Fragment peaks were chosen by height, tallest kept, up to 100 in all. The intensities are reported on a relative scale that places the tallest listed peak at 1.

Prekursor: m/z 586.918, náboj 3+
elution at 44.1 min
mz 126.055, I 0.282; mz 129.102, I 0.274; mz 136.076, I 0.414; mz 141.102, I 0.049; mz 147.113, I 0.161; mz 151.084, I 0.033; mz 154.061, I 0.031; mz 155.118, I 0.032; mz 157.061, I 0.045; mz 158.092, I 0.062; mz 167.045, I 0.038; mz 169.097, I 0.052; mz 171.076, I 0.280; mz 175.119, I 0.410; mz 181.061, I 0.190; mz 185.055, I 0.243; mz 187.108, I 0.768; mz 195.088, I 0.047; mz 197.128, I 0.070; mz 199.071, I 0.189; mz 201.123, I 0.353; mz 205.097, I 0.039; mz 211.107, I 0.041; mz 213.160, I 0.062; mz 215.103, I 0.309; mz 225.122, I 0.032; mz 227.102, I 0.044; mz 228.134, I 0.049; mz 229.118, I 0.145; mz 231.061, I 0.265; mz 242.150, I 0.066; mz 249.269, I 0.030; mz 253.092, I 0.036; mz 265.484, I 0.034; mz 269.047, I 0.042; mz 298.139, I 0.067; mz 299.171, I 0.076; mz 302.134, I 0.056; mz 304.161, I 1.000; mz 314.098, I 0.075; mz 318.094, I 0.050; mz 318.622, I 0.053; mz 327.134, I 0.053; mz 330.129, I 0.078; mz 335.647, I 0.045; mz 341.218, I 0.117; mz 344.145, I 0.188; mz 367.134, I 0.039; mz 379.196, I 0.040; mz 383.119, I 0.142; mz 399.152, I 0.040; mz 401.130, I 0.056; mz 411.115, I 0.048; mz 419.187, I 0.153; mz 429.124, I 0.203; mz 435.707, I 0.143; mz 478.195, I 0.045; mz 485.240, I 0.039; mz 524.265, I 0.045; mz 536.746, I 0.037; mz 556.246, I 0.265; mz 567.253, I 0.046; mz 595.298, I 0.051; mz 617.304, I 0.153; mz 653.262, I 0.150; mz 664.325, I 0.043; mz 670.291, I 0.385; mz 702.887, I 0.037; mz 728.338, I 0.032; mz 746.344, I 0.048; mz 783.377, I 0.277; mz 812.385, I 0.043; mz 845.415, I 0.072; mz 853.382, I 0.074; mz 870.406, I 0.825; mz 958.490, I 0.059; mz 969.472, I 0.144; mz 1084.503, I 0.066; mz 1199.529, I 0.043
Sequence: ESDDLDDVSLNHDER, 0.99
Modifications: none
Elemental formula: C69H107N21O33
Calculated mass: 1757.7340 Da
Share of listed intensity explained: 64%
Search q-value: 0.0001
From protein: GRASP65 homolog protein 1 (GRH1, Q04410)
Order not shown by the fragments: E1-L5
Fragment annotation:
| m/z | ion |
|---|---|
| 304.161 | y2 |
| 870.406 | y7 |
| 187.108 | int VS |
| 175.119 | y1 |
| 670.291 | y5 |
| 201.123 | int SL |
| 215.103 | int DV |
| 783.377 | y6 |
| 231.061 | int DD |
| 556.246 | y4 |
| 429.124 | b4-H2O |
| 199.071 | b2-H2O |
| 344.145 | int DDL |
| 419.187 | y3 |
| 653.262 | y5-NH3 |
| 229.118 | int DL |
| 969.472 | y8 |
| 435.707 | y7^2+ |
| 330.129 | int DDV |
| 314.098 | b3-H2O |
| 853.382 | y7-NH3 |
| 1084.503 | y9 |
| 158.092 | y1-NH3 |
| 302.134 | int DVS |
| 327.134 | y5-NH3^2+ |
| 169.097 | int VS-H2O |
| 318.094 | int SDD |
| 228.134 | int LN |
| 335.647 | y5^2+ |
| 1199.529 | y10 |
| 485.240 | y8^2+ |
| 367.134 | int NHD |
| 253.092 | int HD |

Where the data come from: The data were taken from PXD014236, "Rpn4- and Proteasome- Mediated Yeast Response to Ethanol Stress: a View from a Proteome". The biological source of the sample is Saccharomyces cerevisiae. The sample: medium: YPD. Digestion protease: trypsin. For these measurements the instrument was Q Exactive HF.